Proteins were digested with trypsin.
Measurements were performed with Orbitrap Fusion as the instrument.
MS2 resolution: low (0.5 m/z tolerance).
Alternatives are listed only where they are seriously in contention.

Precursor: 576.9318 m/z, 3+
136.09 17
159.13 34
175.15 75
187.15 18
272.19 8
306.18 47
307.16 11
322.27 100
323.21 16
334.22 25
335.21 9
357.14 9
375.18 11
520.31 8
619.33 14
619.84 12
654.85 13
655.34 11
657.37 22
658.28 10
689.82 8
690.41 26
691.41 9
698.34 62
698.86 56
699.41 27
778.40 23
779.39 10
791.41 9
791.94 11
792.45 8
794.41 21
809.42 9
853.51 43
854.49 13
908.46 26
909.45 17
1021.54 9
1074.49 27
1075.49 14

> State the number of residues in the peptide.
Peptide length = 14 residues.

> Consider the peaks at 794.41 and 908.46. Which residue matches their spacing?
Between the peaks lies a gap of 114.05, matching asparagine (N), for which the residue mass is 114.04.

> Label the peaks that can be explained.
{"136.09": "imm. Y", "159.13": "imm. W", "175.15": "y1", "306.18": "a2", "322.27": "y2", "334.22": "b2", "619.33": "y10 2+", "654.85": "y11 2+", "657.37": "y5", "658.28": "y5 isotope", "698.34": "y12 2+", "791.41": "y13 2+", "794.41": "y6", "908.46": "y7", "909.45": "y7 isotope", "1021.54": "y8"}

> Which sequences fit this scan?
FWSASEINHGYDFR
Confidence: almost certain

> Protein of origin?
Valine--tRNA ligase (Nmar_1477, A9A4R9), residues 556 to 569.

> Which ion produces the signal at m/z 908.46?
m/z 908.46 is identified as y7, representing the last 7 residues (NHGYDFR), charge 1+.